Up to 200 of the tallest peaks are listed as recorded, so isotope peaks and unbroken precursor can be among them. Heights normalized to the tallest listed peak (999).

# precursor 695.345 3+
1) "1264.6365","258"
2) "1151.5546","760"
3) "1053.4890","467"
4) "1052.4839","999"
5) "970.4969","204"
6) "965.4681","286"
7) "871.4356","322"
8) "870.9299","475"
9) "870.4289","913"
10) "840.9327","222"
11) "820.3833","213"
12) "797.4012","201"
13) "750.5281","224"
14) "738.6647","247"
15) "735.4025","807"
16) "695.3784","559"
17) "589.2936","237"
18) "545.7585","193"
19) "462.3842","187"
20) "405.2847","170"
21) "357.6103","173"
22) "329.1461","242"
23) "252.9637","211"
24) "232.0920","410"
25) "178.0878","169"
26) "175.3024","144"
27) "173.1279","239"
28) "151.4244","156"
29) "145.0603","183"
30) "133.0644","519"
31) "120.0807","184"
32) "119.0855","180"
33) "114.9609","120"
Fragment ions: 735.4025 (y6), 965.4681 (y8 +DD), 1052.4839 (y9 +S), 1151.5546 (y10 +V), 1264.6365 (y11 +L), 870.4289 (y15^2), 970.4969 (y17^2 +SL), 145.0603 (b2 +SG), 232.0920 (b3 +S), 820.3833 (b8), 329.1461 (internal DNV), 589.2936 (internal PEYAK), 120.0807 (Imm-F), 870.9299 (y15^2 isotope), 871.4356 (y15^2 2nd isotope), 1053.4890 (y9 isotope)
Peptide call: SGSLFDNVLVSDDPEYAKK (high)
Mods: none
Elemental formula: C92H142N22O33
Backbone bonds with an ion: 8 of 18
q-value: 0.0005

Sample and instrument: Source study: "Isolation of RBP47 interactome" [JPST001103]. organism=Arabidopsis thaliana. The study asks whether the stress granule protein TSN acts as a scaffold for stress granule composition in Arabidopsis. GFP-RBP47 protein complexes were immunoprecipitated from leaves of wild-type and tsn1 tsn2 double knockout plants under normal (23°C) or heat stress (39°C, 60 min) conditions. Free-GFP plants were the control, with two biological replicates. Experimental condition: material: leaf; extract: anti-GFP immunoprecipitate, on-bead tryptic digest. The proteins underwent trypsin digestion. The experiment used LTQ Orbitrap as its mass spectrometer.